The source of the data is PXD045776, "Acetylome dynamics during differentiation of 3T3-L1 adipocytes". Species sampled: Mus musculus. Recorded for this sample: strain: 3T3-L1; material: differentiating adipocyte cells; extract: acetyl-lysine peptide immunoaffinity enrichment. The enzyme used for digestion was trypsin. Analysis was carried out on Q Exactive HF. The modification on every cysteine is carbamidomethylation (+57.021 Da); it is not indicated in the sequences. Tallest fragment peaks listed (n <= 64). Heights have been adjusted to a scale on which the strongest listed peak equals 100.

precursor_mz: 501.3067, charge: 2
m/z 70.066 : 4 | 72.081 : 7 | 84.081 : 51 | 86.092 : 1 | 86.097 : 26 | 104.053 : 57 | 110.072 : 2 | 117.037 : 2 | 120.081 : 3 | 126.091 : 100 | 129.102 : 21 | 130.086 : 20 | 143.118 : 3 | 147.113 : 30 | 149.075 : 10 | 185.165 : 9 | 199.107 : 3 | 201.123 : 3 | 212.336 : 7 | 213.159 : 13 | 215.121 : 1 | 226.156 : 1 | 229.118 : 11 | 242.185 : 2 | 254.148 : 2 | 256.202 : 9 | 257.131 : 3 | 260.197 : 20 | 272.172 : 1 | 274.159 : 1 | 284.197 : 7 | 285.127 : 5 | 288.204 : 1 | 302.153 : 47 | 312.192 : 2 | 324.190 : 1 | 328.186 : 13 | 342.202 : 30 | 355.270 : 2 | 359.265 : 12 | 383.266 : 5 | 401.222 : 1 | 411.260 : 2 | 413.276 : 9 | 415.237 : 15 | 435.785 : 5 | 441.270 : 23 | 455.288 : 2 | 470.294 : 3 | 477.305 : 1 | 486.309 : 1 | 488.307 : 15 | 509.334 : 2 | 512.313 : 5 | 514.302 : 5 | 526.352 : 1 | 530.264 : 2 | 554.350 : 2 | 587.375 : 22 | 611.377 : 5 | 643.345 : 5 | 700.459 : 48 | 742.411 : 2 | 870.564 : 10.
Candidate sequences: {"MK[Acetyl]LVEVIK": "99%"}
PTMs: acetylation on K2; Bonds covered: 7 of 7; From protein: Hydroxyacyl-coenzyme A dehydrogenase, mitochondrial (Hadh, Q61425); Protein's organism: Mus musculus; Precursor neutral mass: 1000.599 Da; Specificity: one end was not made by the enzyme
Peak annotations: y1+ at 147.113; y2+ at 260.197; y3+ at 359.265; y4+ at 488.307; y5+ at 587.375; y6+ at 700.459; y7+ at 870.564; y7++ at 435.785; b2+ at 302.153; b3+ at 415.237; b4+ at 514.302; b5+ at 643.345; b6+ at 742.411; y1-H2O+ at 129.102; y1-NH3+ at 130.086; y2-H2O+ at 242.185; y4-H2O+ at 470.294; b2-NH3+ at 285.127; a2+ at 274.159; a4+ at 486.309; int(LV-CO) at 185.165; int(VE-CO) at 201.123; int(LV) at 213.159; int(VE) at 229.118; int(K[Acetyl]L-CO) at 256.202; int(K[Acetyl]L) at 284.197; int(LVE-H2O) at 324.190; int(VEV) at 328.186; int(LVE) at 342.202; int(K[Acetyl]LV) at 383.266; int(LVEV) at 441.270; immonium V at 72.081; immonium K-NH3 at 84.081; immonium L/I at 86.097; immonium M at 104.053; immonium K(ac)-NH3 at 126.091; immonium K(ac) at 143.118